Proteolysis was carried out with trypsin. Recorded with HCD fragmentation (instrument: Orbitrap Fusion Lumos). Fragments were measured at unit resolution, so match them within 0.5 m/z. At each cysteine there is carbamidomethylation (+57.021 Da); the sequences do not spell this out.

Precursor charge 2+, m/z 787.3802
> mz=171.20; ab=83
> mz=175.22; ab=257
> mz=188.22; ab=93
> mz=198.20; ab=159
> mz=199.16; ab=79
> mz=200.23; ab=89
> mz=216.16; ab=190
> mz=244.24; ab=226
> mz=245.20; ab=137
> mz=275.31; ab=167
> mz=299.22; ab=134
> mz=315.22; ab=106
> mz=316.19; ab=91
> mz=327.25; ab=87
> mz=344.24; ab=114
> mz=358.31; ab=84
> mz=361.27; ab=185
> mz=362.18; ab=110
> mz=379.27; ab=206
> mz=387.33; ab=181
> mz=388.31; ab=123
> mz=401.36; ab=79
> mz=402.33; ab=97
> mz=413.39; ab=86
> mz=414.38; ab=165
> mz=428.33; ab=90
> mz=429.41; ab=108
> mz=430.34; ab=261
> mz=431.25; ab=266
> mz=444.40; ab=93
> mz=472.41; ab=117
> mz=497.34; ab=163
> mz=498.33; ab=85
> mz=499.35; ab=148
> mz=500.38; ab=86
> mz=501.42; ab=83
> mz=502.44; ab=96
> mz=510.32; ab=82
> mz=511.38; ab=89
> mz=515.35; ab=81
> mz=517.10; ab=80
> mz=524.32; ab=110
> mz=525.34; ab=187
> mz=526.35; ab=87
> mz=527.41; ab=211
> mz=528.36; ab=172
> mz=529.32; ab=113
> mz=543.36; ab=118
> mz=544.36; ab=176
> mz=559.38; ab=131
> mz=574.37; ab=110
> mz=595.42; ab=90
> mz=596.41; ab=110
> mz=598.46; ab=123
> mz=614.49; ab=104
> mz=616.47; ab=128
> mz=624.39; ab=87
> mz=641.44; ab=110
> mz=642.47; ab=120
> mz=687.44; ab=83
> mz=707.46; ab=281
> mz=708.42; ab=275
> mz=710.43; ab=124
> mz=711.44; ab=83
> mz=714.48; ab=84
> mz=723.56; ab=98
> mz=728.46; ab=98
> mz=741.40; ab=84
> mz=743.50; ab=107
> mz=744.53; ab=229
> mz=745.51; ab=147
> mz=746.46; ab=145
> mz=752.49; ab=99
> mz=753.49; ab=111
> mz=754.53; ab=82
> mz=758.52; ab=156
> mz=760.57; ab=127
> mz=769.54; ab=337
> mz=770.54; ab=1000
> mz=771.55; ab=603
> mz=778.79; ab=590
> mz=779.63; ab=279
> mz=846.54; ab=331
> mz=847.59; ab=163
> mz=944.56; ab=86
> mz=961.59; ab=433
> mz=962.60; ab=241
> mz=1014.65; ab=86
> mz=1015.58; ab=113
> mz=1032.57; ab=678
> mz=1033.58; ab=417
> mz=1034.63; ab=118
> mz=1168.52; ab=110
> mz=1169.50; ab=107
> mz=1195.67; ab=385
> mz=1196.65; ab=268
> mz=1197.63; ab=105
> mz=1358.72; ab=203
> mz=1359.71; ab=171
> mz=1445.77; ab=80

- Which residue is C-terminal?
  K, that is, lysine.

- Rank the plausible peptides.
  QSYYADTENNIKK, 0.99

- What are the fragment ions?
  188.22 is a2, 198.20 is b2-H2O, 216.16 is b2, 275.31 is y2, 361.27 is b3-H2O, 379.27 is b3, 388.31 is y3, 502.44 is y4, 524.32 is b4-H2O, 525.34 is b4-NH3, 526.35 is b4-NH3 isotope, 598.46 is y5-H2O or y10++, 616.47 is y5, 710.43 is b6-H2O, 723.56 is y12++, 728.46 is y6-NH3 or b6, 745.51 is y6, 778.79 is precursor-H2O++, 846.54 is y7, 847.59 is y7 isotope, 944.56 is y8-NH3, 961.59 is y8, 962.60 is y8 isotope, 1015.58 is y9-NH3, 1032.57 is y9, 1033.58 is y9 isotope, 1168.52 is b10-H2O, 1195.67 is y10, 1196.65 is y10 isotope, 1358.72 is y11, 1359.71 is y11 isotope, 1445.77 is y12

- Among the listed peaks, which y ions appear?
  y2, y3, y4, y5, y6, y7, y8, y9, y10, y11 and y12.

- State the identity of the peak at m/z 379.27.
  The identity of the m/z 379.27 peak is b3: the first 3 residues (QSY), charge 1+.

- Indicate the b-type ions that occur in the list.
  b2 and b3.

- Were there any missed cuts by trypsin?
  The chain stayed uncut after K12, which makes 1.